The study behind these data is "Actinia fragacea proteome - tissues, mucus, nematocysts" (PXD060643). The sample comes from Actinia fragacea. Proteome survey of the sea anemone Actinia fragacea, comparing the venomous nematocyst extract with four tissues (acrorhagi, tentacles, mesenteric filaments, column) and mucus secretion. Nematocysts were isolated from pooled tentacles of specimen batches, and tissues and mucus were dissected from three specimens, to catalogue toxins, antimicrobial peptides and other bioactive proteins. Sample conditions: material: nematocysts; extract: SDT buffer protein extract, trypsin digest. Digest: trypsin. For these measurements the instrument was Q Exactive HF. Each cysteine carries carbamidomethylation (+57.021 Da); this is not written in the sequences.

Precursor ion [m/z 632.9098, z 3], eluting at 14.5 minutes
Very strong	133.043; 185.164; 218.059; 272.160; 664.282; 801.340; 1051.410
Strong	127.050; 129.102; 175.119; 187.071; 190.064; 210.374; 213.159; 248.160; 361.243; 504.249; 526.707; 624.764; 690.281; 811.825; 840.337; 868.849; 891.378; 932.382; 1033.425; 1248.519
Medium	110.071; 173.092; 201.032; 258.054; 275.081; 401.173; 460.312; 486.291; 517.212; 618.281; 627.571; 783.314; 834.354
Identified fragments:
* 175.119 = y1+ +R
* 504.249 = y4+ +TNN
* 664.282 = y5+ +C
* 801.340 = y6+ +H
* 401.173 = y6++
* 932.382 = y7+ +M
* 1033.425 = y8+ +T
* 517.212 = y8++
* 1248.519 = y10+ +SQ
* 624.764 = y10++
* 690.281 = y11++ +M
* 783.314 = y13++ +GE
* 811.825 = y14++ +G
* 840.337 = y15++ +G
* 868.849 = y16++ +G
* 218.059 = b2+ +CG
* 275.081 = b3+ +G
* 133.043 = a1+
* 190.064 = a2+
* 187.071 = internal GE
* 110.071 = imm H
Plausible peptides:
- CGGGGEMSQTMHCTNNR | almost certain
Modified residues: only the fixed ones | Elemental formula: C69H113N27O28S4 | Precursor error: -2.9 ppm | Cleavages seen: 12 of 16 | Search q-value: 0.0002 | Protein match: Uncharacterized protein LOC116296055 (LOC116296055, A0A6P8HU03) | Residues: 62-78 | Observed mass: 1895.708 Da | Order not fixed by the main ion series: G5-E6, S8-Q9, T14-N16